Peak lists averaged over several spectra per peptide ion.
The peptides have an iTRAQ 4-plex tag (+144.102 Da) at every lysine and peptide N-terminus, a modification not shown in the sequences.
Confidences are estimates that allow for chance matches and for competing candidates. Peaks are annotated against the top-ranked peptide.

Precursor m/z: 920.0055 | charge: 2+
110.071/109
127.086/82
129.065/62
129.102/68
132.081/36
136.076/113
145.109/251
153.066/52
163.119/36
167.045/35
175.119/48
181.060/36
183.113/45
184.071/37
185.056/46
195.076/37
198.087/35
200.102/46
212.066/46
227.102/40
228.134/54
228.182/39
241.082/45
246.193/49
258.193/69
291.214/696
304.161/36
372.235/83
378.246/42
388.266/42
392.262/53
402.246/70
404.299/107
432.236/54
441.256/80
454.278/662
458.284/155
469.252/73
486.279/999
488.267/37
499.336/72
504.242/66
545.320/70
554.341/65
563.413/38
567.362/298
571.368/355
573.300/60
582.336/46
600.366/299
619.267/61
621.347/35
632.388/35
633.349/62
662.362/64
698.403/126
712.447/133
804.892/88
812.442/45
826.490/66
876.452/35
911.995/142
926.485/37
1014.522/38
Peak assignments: imm. Y 136.076 | whole tag 145.109 | int. NI 228.134 | b1 258.193 | y1 291.214 | b2 372.235 | y2 454.278 | a3 458.284 | b3-NH3 469.252 | b3 486.279 | y3 567.362 | b4-NH3 582.336 | y4 698.403 | b5 712.447 | y5 812.442 | b6 826.490 | y6 926.485
Peptide call: LNNILNSNNMLYK
Certainty: 99%
Chemical formula: C75[13C]6H135N21[15N]2O23S; Monoisotopic mass: 1837.9964 Da; Intensity explained: 55%; Bonds covered: 11 of 12; Protein match: Dipeptidyl aminopeptidase 1 (DPAP1, Q8IIJ9); Residues the ladder does not order: none

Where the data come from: The sample material stems from Plasmodium falciparum. Peptide fragmentation: HCD.